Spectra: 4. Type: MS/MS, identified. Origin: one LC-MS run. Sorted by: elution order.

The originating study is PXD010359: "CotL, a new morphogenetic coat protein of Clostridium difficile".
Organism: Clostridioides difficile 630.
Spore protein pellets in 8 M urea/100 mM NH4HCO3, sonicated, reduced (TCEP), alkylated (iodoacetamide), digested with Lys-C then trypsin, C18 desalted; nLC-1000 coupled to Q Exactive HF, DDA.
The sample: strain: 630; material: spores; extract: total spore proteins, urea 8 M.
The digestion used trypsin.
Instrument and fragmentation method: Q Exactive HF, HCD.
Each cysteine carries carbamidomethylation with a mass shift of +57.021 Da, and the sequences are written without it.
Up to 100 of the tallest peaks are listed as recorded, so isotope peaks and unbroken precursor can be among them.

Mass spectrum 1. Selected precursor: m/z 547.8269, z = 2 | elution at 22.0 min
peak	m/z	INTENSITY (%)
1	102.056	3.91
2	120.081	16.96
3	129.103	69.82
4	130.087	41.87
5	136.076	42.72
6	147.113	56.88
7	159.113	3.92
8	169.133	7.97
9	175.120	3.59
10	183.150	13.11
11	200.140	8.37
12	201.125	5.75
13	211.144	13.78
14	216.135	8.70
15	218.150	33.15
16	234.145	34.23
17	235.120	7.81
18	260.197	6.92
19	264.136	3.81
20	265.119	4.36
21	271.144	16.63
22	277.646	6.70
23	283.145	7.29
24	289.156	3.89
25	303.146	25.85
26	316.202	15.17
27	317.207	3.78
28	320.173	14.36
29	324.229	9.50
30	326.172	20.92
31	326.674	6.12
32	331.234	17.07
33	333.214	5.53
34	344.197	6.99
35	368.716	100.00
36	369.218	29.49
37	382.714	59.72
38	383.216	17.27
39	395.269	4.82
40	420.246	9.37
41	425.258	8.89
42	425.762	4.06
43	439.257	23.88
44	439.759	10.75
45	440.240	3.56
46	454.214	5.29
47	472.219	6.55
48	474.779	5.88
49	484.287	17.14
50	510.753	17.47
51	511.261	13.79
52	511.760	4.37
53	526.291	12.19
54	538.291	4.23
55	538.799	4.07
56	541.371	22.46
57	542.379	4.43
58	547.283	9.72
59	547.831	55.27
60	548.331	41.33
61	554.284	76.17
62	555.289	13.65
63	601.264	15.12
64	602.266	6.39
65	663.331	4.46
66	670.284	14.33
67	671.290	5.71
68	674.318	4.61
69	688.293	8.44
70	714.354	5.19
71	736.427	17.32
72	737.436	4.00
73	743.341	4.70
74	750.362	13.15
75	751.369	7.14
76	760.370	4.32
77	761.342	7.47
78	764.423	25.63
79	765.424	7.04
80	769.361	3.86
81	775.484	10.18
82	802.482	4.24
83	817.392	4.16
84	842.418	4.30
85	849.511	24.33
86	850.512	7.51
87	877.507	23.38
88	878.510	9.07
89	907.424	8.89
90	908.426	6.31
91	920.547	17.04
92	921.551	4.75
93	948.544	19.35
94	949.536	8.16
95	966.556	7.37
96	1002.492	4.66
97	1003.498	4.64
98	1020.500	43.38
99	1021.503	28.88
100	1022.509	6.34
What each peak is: y(1) (147.113) | y(2) (218.150) | y(3) (331.234) | y(5) (541.371) | y(7) (775.484) | b(2) (320.173) | b(4) (554.284) | b(4)^2+ (277.646) | b(5)^2+ (326.172) | b(6) (764.423) | b(6)^2+ (382.714) | b(7) (877.507) | b(7)^2+ (439.257) | b(8) (948.544) | b(8)^2+ (474.779) | y(1)-H2O (129.103) | y(1)-NH3 (130.087) | y(2)-H2O (200.140) | y(2)-NH3 (201.125) | b(2)-NH3 (303.146) | a(4) (526.291) | a(6) (736.427) | a(7) (849.511) | a(8) (920.547) | parent^2+ (547.831) | internal PL-CO (183.150) | internal PL (211.144) | internal PH (235.120) | internal PLL (324.229) | internal PLLA (395.269) | immonium Y (136.076) | b(5)^2+ iso1 (326.674) | b(6)^2+ iso1 (383.216) | b(7)^2+ iso1 (439.759) | y(5) iso1 (542.379) | parent^2+ iso1 (548.331) | b(4) iso1 (555.289) | a(6) iso1 (737.436) | b(6) iso1 (765.424) | a(7) iso1 (850.512) | b(7) iso1 (878.510) | a(8) iso1 (921.551)
Call: YRPHPLLAK
Estimated confidence: secure
PTMs: none; Molecular formula: C52H83N15O11; Precursor mass error: -0.4 ppm; Protein: 3-hydroxybutyryl-CoA dehydrogenase (hbd, Q18AQ7); Residues: 253-261; Order not fixed by the main ion series: Y1-R2, P3-H4

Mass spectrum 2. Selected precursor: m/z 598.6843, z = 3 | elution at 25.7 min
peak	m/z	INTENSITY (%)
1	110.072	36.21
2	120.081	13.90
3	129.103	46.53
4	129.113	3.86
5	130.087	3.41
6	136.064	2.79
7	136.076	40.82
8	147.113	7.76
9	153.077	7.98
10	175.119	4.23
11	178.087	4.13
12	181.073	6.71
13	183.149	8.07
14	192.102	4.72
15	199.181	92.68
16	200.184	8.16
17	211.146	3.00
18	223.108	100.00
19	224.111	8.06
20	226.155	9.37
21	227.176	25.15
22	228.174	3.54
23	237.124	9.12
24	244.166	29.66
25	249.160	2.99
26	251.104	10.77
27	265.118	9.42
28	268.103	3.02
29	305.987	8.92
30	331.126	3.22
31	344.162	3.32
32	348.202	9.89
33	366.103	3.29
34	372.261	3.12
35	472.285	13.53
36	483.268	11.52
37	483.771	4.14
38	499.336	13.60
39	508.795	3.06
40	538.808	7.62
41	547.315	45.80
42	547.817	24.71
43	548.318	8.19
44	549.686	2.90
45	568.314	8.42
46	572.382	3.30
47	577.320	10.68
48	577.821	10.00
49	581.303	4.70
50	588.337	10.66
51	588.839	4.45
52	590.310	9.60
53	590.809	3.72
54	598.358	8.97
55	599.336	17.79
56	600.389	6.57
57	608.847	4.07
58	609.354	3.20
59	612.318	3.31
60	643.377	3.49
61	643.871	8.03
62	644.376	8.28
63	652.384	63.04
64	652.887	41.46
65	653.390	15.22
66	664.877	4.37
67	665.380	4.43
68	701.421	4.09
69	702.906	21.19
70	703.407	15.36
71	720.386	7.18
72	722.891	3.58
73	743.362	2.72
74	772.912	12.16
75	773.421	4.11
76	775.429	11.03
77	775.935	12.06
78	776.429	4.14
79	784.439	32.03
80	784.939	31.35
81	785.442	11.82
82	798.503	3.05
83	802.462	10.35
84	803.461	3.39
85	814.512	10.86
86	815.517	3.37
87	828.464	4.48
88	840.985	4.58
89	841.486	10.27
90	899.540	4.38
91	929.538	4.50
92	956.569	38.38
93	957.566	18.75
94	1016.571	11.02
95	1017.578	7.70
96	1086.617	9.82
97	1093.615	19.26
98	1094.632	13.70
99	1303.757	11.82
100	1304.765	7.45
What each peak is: y(1) (147.113) | y(4) (499.336) | y(7) (798.503) | y(8) (899.540) | y(9) (956.569) | y(10) (1093.615) | y(10)^2+ (547.315) | y(12) (1303.757) | y(12)^2+ (652.384) | y(13)^2+ (702.906) | y(14)^2+ (784.439) | y(15)^2+ (840.985) | b(2) (227.176) | b(5) (588.337) | b(6) (701.421) | y(1)-H2O (129.103) | y(1)-NH3 (130.087) | y(10)-NH3^2+ (538.808) | y(12)-H2O^2+ (643.377) | y(12)-NH3^2+ (643.871) | y(14)-H2O^2+ (775.429) | y(14)-NH3^2+ (775.935) | a(2) (199.181) | internal PI-CO (183.149) | internal PI (211.146) | internal KP (226.155) | internal YT-CO (237.124) | internal YT (265.118) | internal PIH (348.202) | immonium H (110.072) | immonium R (129.113) | immonium Y (136.076) | a(2) iso1 (200.184) | y(10)^2+ iso1 (547.817) | y(10)^2+ iso2 (548.318) | y(12)-NH3^2+ iso1 (644.376) | y(12)^2+ iso1 (652.887) | y(12)^2+ iso2 (653.390) | y(13)^2+ iso1 (703.407) | y(14)^2+ iso1 (784.939) | y(14)^2+ iso2 (785.442) | y(9) iso1 (957.566) | y(12) iso1 (1304.765)
Call: IIYTPIHGTGNKPVRK
Estimated confidence: secure
PTMs: none; Molecular formula: C82H136N24O21; Precursor mass error: -0.1 ppm; Protein: Phosphoglucomutase (pgmA, Q183L5); Residues: 235-250; Order not fixed by the main ion series: G10-K12, P13-R15

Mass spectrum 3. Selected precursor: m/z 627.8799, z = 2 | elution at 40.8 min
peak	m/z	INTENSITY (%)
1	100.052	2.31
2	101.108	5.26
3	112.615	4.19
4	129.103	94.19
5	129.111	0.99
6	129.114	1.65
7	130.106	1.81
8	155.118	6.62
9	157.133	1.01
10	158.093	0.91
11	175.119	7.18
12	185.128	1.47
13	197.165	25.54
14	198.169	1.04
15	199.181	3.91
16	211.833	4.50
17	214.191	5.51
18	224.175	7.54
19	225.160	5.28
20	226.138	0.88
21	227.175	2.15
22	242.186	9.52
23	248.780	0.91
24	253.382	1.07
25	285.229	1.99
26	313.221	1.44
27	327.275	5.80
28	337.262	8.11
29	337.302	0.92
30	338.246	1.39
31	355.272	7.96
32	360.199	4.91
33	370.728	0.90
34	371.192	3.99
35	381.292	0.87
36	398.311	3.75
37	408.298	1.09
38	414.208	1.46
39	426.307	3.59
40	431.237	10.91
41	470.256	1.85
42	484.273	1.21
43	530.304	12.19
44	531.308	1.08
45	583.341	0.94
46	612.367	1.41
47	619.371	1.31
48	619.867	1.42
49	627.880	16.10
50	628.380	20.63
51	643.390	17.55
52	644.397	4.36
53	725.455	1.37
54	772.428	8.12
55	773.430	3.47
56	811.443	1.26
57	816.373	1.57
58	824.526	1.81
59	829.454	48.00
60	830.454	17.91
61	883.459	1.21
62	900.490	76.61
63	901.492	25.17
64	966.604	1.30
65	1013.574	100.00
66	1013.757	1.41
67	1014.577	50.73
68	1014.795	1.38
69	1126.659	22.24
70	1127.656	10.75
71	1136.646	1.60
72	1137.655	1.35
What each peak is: y(1) (175.119) | y(4) (360.199) | y(5) (431.237) | y(6) (530.304) | y(7) (643.390) | y(8) (772.428) | y(9) (829.454) | y(10) (900.490) | y(11) (1013.574) | y(12) (1126.659) | b(2) (242.186) | b(3) (355.272) | b(4) (426.307) | b(6) (612.367) | b(7) (725.455) | b(8) (824.526) | y(1)-NH3 (158.093) | y(5)-NH3 (414.208) | y(9)-H2O (811.443) | y(10)-NH3 (883.459) | b(2)-H2O (224.175) | b(2)-NH3 (225.160) | b(3)-H2O (337.262) | b(3)-NH3 (338.246) | b(4)-H2O (408.298) | a(1) (101.108) | a(2) (214.191) | a(3) (327.275) | a(4) (398.311) | parent-NH3^2+ (619.371) | parent^2+ (627.880) | internal IA-CO (157.133) | internal IA (185.128) | internal II-CO (199.181) | internal II (227.175) | internal IAGE (371.192) | immonium R (129.114) | y(6) iso1 (531.308) | parent-NH3^2+ iso1 (619.867) | parent^2+ iso1 (628.380) | y(7) iso1 (644.397) | y(8) iso1 (773.430) | y(9) iso1 (830.454) | y(10) iso1 (901.492) | y(11) iso1 (1014.577) | y(12) iso1 (1127.656)
Call: KIIAGELVAGGAR
Estimated confidence: secure
PTMs: none; Molecular formula: C55H99N17O16; Precursor mass error: -0.3 ppm; Protein: Ferredoxin/flavodoxin oxidoreductase,alpha subunit (CD630_01160, Q18CK8); Residues: 347-359; Order not fixed by the main ion series: G10-A12

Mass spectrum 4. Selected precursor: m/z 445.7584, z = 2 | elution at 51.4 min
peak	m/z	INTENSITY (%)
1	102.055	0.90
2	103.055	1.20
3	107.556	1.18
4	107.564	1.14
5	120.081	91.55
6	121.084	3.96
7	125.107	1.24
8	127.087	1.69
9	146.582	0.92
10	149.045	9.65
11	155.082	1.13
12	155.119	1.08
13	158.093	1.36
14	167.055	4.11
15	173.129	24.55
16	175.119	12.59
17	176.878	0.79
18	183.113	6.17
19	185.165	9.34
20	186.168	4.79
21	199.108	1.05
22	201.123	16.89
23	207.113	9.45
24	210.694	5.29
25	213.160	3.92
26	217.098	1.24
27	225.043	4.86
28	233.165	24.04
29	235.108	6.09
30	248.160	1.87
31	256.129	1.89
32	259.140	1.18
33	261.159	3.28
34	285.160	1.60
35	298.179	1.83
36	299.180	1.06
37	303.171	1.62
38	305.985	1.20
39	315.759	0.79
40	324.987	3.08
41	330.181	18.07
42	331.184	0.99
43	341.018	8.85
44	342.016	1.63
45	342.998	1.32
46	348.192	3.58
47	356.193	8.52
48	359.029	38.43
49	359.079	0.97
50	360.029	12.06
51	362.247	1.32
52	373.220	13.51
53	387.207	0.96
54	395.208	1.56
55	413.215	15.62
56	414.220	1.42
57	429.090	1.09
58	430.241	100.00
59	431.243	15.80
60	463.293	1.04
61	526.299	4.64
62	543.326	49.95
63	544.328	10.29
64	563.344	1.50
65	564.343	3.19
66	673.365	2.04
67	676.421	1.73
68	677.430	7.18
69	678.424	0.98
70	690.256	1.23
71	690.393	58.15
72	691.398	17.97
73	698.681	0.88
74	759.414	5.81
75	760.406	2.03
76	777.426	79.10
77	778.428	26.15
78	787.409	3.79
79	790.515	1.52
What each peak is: y(1) (175.119) | y(3) (373.220) | y(4) (430.241) | y(5) (543.326) | y(6) (690.393) | y(7) (777.426) | b(2) (201.123) | b(3) (348.192) | y(1)-NH3 (158.093) | y(2)-NH3 (259.140) | y(3)-NH3 (356.193) | y(4)-NH3 (413.215) | y(4)-NH3^2+ (207.113) | y(5)-NH3 (526.299) | y(6)-NH3 (673.365) | y(7)-H2O (759.414) | y(7)-NH3 (760.406) | b(2)-H2O (183.113) | b(3)-H2O (330.181) | a(2) (173.129) | internal GP-CO (127.087) | internal GP (155.082) | internal PT (199.108) | internal SF-H2O (217.098) | internal FI-CO (233.165) | internal SF (235.108) | internal GPT (256.129) | internal FI (261.159) | immonium F (120.081) | immonium F iso1 (121.084) | b(3)-H2O iso1 (331.184) | y(4)-NH3 iso1 (414.220) | y(4) iso1 (431.243) | y(5) iso1 (544.328) | y(6) iso1 (691.398) | y(7) iso1 (778.428)
Call: ISFIGPTR
Estimated confidence: secure
PTMs: none; Molecular formula: C41H67N11O11; Precursor mass error: +0.1 ppm; Protein: Heat-inducible transcription repressor HrcA (hrcA, Q182F0); Residues: 312-319; Order not fixed by the main ion series: P6-T7